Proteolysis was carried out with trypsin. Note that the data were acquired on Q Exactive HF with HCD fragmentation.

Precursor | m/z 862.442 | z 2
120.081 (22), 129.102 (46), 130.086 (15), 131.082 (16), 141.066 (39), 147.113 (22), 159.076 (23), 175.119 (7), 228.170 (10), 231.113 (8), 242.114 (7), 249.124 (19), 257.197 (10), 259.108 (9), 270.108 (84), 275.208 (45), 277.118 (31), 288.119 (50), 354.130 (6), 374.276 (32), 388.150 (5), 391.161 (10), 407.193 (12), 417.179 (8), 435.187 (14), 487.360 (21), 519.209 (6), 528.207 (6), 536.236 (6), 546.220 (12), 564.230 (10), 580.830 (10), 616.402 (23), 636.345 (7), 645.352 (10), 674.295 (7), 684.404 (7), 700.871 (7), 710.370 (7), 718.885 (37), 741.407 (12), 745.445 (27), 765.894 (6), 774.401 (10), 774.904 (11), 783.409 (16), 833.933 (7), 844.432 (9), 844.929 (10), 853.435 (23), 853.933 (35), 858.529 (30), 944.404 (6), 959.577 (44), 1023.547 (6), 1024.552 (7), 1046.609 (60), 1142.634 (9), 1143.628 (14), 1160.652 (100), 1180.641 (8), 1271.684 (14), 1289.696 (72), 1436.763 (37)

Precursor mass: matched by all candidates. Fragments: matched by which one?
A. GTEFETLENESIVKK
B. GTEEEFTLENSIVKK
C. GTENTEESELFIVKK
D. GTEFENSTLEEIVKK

Final answer: D, GTEFENSTLEEIVKK.

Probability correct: 99%
What each peak is: y(10) (1160.652) | b(3)-H2O (270.108) | y(11) (1289.696) | y(9) (1046.609) | b(3) (288.119) | y(1)-H2O (129.102) | y(2) (275.208) | y(8) (959.577) | b(2)-H2O (141.066) | y(12)^2 (718.885) | y(12) (1436.763) | p-NH3^2 (853.933) | y(3) (374.276) | int(EF) (277.118) | y(7) (858.529) | y(6) (745.445) | y(5) (616.402) | p-H2O^2 (853.435) | b(2) (159.076) | y(1) (147.113) | imm(F) (120.081) | y(4) (487.360) | int(EF-CO) (249.124) | y(13)^2 (783.409) | a(2) (131.082) | y(1)-NH3 (130.086) | b(4) (435.187) | y(10)-NH3 (1143.628) | y(11)-H2O (1271.684) | a(4) (407.193) | b(5)-H2O (546.220) | y(13)-H2O^2 iso1 (774.904) | int(VK) (228.170) | y(11)^2 (645.352) | y(13)-H2O^2 (774.401) | y(10)^2 (580.830) | y(2)-H2O (257.197) | b(5) (564.230) | int(FEN) (391.161) | int(EF-H2O) (259.108) | y(10)-H2O (1142.634) | b(4)-H2O (417.179) | y(11)-H2O^2 (636.345) | y(12)-NH3^2 (710.370) | y(14)^2 (833.933) | a(5) (536.236)